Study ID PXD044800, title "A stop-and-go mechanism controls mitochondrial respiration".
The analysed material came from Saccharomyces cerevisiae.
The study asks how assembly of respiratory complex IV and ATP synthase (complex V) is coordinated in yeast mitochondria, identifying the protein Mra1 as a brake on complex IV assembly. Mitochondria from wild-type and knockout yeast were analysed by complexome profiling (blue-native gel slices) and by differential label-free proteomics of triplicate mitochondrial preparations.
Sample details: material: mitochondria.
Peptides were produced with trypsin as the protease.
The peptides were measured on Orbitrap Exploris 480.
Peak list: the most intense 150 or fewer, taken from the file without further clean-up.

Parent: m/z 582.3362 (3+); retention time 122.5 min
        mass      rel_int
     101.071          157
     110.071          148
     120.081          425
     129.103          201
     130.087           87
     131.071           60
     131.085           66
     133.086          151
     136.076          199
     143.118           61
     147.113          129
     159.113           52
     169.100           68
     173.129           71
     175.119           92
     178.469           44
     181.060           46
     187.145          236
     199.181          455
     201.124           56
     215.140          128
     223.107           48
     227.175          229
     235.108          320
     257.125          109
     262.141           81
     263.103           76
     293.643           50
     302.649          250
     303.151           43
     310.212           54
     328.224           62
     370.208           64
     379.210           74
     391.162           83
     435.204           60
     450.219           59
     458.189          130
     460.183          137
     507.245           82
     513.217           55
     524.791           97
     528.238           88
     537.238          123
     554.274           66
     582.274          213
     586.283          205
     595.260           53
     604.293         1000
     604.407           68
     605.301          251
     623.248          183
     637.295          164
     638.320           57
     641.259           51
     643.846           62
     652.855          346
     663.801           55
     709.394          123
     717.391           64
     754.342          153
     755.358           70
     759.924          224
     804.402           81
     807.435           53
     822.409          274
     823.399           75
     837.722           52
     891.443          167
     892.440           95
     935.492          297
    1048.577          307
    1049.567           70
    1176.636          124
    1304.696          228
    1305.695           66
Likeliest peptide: IITIGAQLLK(cam)EEGFR 90%
Mods: carbamidomethylation on K10 | Calculated mass: 1743.9883 Da | Intensity explained: 39% | Cleavages seen: 10 of 14 | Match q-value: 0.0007 | Source protein: Succinate/fumarate mitochondrial transporter (SFC1, P33303) | Species: Saccharomyces cerevisiae | Neutral mass: 1743.987 Da | Order not shown by the fragments: G5-A6, G13-F14
Interpreted peaks: a2 (199.181) | imm. F (120.081) | y11(2+) (652.855) | y8 (1048.577) | y7 (935.492) | y6 (822.409) | b2 (227.175) | y11 (1304.696) | y13(2+) (759.924) | y5 (637.295) | imm. Q (101.071) | y9 (1176.636) | y12(2+) (709.394) | internal GAQ (257.125) | y8(2+) (524.791) | y1 (175.119) | y6-18 (804.402) | y3 (379.210) | y11 M+1 (1305.695) | internal IGAQ (370.208) | b3 (328.224) | y11-18(2+) (643.846) | b3-18 (310.212)